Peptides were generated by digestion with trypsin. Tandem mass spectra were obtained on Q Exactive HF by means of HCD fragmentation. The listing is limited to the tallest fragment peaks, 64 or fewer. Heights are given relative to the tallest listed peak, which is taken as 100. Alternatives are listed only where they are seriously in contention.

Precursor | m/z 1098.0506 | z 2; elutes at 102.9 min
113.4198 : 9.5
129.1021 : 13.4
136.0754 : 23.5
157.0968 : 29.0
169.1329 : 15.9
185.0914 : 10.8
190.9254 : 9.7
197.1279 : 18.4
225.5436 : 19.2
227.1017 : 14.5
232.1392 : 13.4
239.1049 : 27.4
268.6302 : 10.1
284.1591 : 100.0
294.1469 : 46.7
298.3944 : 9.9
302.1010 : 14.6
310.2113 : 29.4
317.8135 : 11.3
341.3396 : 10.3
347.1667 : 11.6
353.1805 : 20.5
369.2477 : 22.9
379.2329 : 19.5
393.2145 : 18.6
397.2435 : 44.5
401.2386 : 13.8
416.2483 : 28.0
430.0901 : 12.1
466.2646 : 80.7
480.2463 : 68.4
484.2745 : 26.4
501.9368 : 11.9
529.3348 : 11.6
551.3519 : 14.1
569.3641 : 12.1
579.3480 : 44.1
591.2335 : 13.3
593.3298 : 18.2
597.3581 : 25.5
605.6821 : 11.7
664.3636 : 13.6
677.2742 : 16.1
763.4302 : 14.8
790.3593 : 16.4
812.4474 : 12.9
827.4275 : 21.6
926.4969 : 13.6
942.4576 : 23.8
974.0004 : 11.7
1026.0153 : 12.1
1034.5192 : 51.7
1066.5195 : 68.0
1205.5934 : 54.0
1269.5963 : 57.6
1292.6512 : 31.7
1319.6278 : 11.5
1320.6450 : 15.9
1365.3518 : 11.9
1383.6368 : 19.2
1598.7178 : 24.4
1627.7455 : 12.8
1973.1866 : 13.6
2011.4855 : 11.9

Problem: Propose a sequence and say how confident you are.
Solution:
1. SPVLSISQNPETDYAISVM(+15.99)K (99%)

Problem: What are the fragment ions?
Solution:
mz,ion
294.15,y2
393.21,y3
480.25,y4
593.33,y5
664.36,y6
827.43,y7
942.46,y8
1269.60,y11
1383.64,y12
1598.72,y14
185.09,b2
284.16,b3
397.24,b4
484.27,b5
597.36,b6
812.45,b8
926.50,b9
129.10,y1-H2O
416.25,y4-CH4SO
529.33,y5-CH4SO
763.43,y7-CH4SO
1205.59,y11-CH4SO
379.23,b4-H2O
466.26,b5-H2O
579.35,b6-H2O
157.10,a2
369.25,a4
569.36,a6
169.13,PV-CO internal
197.13,PV internal
227.10,PE internal
310.21,PVL internal
401.24,LSIS internal
677.27,PETDYA internal
136.08,Imm-Y